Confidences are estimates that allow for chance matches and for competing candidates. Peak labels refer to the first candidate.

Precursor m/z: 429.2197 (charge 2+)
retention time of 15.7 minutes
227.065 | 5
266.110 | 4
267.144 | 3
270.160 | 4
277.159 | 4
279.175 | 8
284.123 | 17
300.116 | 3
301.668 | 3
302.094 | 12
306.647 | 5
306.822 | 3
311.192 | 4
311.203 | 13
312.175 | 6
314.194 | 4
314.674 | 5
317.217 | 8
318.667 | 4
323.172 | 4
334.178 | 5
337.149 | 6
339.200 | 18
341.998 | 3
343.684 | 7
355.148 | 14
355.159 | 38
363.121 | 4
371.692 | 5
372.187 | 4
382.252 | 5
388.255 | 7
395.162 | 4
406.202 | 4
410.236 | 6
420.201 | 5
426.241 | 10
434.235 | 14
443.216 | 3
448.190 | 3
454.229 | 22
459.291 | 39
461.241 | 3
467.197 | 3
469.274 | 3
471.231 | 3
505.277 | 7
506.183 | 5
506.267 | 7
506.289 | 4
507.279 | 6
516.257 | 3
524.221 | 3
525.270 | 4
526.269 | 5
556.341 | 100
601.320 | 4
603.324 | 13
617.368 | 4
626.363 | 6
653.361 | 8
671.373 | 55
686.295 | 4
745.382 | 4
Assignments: 270.16 y6-NH3++ | 284.12 int DPA | 302.09 b3 | 317.22 y3 | 339.20 int PAAV | 355.16 int DPAA | 388.26 y4 | 410.24 int PAAVA | 459.29 y5 | 556.34 y6 | 653.36 y7-H2O | 671.37 y7
Candidate: GEDPAAVAK (strong)
Molecular formula: C36H60N10O14; Bonds covered: 5 of 8; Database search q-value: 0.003; Protein: Parvulin-like PPIase (CCNA_01971, A0A0H3C975); Location: 300-308

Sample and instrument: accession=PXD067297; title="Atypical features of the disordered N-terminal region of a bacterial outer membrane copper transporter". The sample was sourced from Caulobacter vibrioides NA1000. Experimental condition: strain: NA1000; medium: PYE. Protease for the digest: trypsin. The mass spectrometer used for acquisition was timsTOF Pro.